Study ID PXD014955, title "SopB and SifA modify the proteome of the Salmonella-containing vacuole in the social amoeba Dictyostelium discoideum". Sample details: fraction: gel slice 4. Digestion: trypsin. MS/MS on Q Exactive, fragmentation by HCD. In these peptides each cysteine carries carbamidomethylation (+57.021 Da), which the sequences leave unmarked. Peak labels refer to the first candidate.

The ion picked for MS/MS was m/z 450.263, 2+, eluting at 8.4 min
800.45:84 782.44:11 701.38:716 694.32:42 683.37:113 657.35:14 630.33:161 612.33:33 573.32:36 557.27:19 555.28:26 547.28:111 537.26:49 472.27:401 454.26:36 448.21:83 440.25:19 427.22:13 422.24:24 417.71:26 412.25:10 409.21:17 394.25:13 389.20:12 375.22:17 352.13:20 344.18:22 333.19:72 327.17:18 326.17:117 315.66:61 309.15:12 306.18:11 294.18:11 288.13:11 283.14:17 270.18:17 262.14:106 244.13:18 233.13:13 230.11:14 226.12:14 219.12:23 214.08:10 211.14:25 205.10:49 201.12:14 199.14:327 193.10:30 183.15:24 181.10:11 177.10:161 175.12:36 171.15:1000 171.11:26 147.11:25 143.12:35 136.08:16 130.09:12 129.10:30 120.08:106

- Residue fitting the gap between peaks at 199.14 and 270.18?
  Gap of 71.04 observed, consistent with residue mass 71.04 for alanine (A).

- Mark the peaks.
  a2 171.15; y7 701.38; y4 472.27; b2 199.14; int PLD 326.17; y7-H2O 683.37; y2 262.14; y8 800.45; y4-H2O 454.26; y5 573.32; int VA-CO 143.12; y6-H2O 612.33; y1-H2O 129.10; int VA 171.11; int PL 211.14; y1 147.11; int PL-CO 183.15; y2-H2O 244.13; b3 270.18; y3 375.22; int AGT 230.11; int TPLD 427.22; y1-NH3 130.09; y8-H2O 782.44

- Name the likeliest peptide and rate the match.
  VVAGTPLDK
Estimated probability: 99%
Alternatives: none

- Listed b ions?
  b2 and b3.